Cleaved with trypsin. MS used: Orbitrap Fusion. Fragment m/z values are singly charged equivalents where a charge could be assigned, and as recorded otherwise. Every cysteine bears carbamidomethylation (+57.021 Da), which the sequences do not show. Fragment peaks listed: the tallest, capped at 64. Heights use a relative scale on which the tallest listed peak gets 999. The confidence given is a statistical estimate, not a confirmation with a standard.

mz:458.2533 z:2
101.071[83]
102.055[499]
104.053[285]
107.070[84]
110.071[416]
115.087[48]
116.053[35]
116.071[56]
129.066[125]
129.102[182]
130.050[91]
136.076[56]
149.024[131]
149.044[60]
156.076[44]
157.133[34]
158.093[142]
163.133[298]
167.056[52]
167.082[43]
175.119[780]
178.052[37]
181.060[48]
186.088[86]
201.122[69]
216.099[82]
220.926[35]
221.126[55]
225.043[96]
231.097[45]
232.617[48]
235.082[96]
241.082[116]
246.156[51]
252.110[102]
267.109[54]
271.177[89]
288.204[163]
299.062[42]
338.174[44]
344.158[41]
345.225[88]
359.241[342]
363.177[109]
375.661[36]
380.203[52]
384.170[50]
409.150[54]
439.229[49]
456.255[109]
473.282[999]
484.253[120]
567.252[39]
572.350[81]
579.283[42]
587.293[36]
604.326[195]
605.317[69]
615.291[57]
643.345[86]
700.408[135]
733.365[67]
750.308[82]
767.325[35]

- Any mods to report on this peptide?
  No.

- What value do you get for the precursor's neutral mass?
  Neutral mass: 914.492 Da; formula: (m/z − 1.00728) × 2.

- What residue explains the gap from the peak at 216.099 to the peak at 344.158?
  A residue mass of 128.059, that of glutamine (Q), matches the observed gap of 128.059.

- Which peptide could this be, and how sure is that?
  TNQVQGLR
Posterior probability: 0.99

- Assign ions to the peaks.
  - 175.119: y1
- 288.204: y2
- 345.225: y3
- 473.282: y4
- 572.350: y5
- 700.408: y6
- 216.099: b2
- 344.158: b3
- 158.093: y1-NH3
- 271.177: y2-NH3
- 456.255: y4-NH3
- 101.071: Q immonium

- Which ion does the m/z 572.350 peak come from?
  That's y5 at m/z 572.350, in other words the last 5 residues (VQGLR), charge 1+.

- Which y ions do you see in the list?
  y1, y2, y3, y4, y5 and y6.

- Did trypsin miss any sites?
  No, none.